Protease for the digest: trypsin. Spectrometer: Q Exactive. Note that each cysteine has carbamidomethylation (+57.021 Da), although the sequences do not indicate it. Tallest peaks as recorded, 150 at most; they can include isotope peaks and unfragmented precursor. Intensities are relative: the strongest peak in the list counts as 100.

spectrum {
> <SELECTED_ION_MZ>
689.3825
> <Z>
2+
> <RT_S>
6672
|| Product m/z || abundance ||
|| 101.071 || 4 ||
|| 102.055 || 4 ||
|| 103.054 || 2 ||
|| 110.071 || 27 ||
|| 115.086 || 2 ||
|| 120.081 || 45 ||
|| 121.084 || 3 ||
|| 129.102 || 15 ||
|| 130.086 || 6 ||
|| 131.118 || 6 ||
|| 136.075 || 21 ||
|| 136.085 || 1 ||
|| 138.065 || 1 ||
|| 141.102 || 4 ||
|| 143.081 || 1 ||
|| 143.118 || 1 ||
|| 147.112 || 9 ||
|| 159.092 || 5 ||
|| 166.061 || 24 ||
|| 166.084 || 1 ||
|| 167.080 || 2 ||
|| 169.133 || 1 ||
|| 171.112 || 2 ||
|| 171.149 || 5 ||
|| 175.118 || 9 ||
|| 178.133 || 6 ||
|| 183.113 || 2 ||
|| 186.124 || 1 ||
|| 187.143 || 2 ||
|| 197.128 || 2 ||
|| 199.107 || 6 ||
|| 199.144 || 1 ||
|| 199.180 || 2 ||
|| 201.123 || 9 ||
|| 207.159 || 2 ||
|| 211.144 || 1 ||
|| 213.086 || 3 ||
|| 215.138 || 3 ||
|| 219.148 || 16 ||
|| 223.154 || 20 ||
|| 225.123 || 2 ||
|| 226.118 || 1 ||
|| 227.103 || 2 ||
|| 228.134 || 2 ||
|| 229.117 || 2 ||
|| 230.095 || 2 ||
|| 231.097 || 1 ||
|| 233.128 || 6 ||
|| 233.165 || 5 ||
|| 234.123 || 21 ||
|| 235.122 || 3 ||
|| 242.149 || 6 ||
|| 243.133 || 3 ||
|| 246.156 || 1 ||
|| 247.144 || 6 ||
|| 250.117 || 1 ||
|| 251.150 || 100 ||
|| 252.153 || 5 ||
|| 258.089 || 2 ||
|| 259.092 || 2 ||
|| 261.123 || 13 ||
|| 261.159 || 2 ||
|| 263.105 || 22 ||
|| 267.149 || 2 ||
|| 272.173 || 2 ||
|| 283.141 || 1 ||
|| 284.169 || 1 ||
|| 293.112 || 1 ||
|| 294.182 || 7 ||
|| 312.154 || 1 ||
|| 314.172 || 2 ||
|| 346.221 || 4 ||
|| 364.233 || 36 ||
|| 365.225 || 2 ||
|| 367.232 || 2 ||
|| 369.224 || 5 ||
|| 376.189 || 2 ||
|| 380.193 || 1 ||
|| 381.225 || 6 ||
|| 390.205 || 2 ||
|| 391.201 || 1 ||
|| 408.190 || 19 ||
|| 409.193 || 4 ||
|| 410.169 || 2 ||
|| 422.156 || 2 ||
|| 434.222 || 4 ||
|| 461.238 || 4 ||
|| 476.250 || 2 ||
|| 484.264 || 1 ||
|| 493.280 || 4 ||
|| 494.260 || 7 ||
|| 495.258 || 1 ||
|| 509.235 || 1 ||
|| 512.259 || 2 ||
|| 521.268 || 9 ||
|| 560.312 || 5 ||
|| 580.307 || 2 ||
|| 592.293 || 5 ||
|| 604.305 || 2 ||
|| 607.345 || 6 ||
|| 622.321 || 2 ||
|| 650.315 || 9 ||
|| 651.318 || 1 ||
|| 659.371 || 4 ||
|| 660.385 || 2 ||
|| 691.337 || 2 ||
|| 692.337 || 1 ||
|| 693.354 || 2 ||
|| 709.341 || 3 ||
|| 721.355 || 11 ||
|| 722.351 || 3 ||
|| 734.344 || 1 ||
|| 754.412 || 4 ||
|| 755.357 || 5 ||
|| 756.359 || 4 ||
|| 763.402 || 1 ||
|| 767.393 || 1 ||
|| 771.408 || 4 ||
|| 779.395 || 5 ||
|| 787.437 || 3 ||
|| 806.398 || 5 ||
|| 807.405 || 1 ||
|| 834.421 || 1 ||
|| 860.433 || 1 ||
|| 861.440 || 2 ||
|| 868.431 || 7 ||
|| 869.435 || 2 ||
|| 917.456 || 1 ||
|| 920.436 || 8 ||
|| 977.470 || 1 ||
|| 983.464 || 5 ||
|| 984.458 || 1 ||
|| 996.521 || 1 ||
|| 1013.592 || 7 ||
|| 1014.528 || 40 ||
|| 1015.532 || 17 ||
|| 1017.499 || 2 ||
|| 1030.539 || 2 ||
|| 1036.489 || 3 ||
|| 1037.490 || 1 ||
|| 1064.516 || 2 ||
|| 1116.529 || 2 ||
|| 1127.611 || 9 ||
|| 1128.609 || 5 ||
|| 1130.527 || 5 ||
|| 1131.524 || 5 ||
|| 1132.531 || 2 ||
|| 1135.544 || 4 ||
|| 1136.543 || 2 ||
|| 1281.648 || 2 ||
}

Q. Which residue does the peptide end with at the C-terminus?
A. Lysine, i.e. K.

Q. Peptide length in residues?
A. It has 11 residues.

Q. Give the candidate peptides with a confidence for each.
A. {"IHIPYFIEAFK": "almost certain"}

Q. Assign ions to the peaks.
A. 102.055: imm(E) | 110.071: imm(H) | 120.081: imm(F) | 121.084: imm(F) isotope | 129.102: y1-H2O | 130.086: y1-NH3 | 136.075: imm(Y) | 147.112: y1 | 211.144: int(IP) | 215.138: int(IE-CO) | 223.154: a2 | 225.123: int(IE-H2O) | 233.128: int(PY-CO) | 233.165: int(FI-CO) | 243.133: int(IE) | 251.150: b2 | 252.153: b2 isotope | 261.123: int(PY) | 261.159: int(FI) | 294.182: y2 | 314.172: int(IEA) | 346.221: b3-H2O | 364.233: b3 | 390.205: int(FIE) | 408.190: int(PYF) | 409.193: int(PYF) isotope | 461.238: int(FIEA) | 476.250: y4-H2O | 494.260: y4 | 607.345: y5 | 650.315: int(PYFIE) | 651.318: int(PYFIE) isotope | 721.355: int(PYFIEA) | 754.412: y6 | 996.521: y8-H2O | 1014.528: y8 | 1015.532: y8 isotope | 1127.611: y9 | 1128.609: y9 isotope

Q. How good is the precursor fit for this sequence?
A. The calculated m/z comes out at 689.3819, for an error of +0.9 ppm.

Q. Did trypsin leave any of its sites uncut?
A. No missed cleavages.

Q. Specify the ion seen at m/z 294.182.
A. The peak at m/z 294.182 is the ion y2, which here means the last 2 residues (FK), charge 1+.

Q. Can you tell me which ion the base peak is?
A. m/z 251.150 = b2; the first 2 residues (IH), charge 1+.